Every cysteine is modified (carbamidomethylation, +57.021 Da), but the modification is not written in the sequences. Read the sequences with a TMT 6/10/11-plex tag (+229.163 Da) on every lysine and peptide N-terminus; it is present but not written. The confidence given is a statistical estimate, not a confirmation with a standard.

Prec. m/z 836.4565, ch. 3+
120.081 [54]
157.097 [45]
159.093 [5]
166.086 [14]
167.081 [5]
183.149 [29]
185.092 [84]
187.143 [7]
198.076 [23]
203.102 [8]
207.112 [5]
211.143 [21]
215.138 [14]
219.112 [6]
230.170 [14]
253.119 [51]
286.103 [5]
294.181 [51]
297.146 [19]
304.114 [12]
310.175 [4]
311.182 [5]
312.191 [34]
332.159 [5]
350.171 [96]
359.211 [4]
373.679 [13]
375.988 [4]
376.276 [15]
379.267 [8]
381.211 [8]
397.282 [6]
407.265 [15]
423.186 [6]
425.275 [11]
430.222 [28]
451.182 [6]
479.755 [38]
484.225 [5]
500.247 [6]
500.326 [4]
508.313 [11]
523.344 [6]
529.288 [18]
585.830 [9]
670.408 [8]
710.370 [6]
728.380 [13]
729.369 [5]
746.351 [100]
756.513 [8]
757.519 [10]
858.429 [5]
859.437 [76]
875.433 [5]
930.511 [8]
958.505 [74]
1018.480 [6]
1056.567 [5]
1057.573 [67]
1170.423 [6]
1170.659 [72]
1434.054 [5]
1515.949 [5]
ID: ESGQDLVVLPLTITSDFIPSF [strong, 90%]
Mods: only the fixed ones | Elemental formula: C113[13C]4H184N23[15N]O36 | Monoisotopic mass: 2506.3410 Da | Precursor error: +2.7 ppm | Cleavages seen: 9 of 20 | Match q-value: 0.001 | Species: Canis lupus | Neutral mass: 2506.348 Da | Cleavage: one end was not made by the enzyme
Annotated peaks: 120.081 is imm(F), 157.097 is internal PS-CO, 166.086 is y1, 167.081 is internal PS-H2O, 183.149 is internal LP-CO, 185.092 is internal PS, 187.143 is internal LT-CO, 211.143 is internal LP, 215.138 is internal LT, 230.170 is cleaved tag, 253.119 is y2, 286.103 is internal TSD-H2O, 294.181 is internal PLT-H2O, 304.114 is internal TSD, 312.191 is internal PLT, 332.159 is y3-H2O, 350.171 is y3, 359.211 is b1, 425.275 is internal LPLT, 451.182 is internal TSDF, 746.351 is b5, 859.437 is b6, 930.511 is a7, 958.505 is b7, 1057.573 is b8, 1170.659 is b9

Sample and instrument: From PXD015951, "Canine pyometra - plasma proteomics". Species sampled: Canis lupus familiaris. Lithium-heparin plasma; BCA, reduction (DTT), alkylation (IAA), acetone precipitation, trypsin digestion; TMT sixplex labelling with pooled internal standard at 126; nanoLC C18 50 cm, 120 min gradient; Q Exactive Plus DDA Top8 positive mode, HCD. Sample conditions: material: blood plasma. Digested with trypsin. The data come from Q Exactive Plus.